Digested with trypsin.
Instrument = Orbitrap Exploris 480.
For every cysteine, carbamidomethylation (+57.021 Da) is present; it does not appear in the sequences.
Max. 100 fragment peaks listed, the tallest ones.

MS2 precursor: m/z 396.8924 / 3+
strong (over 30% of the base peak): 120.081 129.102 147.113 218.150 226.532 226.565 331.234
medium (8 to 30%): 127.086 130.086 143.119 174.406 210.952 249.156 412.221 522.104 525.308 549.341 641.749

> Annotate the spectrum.
y1 +K = 147.113, y2 +A = 218.150, y3 +I = 331.234, y5 +AF = 549.341, b4 = 412.221, b5 +L = 525.308, y1-H2O = 129.102, y1-NH3 = 130.086, a2 = 127.086, imm F = 120.081

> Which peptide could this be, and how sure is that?
GPKELDAFIAK (confidence 99%)

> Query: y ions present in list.
y1, y2, y3 and y5.

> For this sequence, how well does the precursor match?
The calculated m/z is 396.8923, so the error is +0.3 ppm.

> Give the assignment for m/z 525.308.
The identity of the m/z 525.308 peak is b5: the first 5 residues (GPKEL), charge 1+.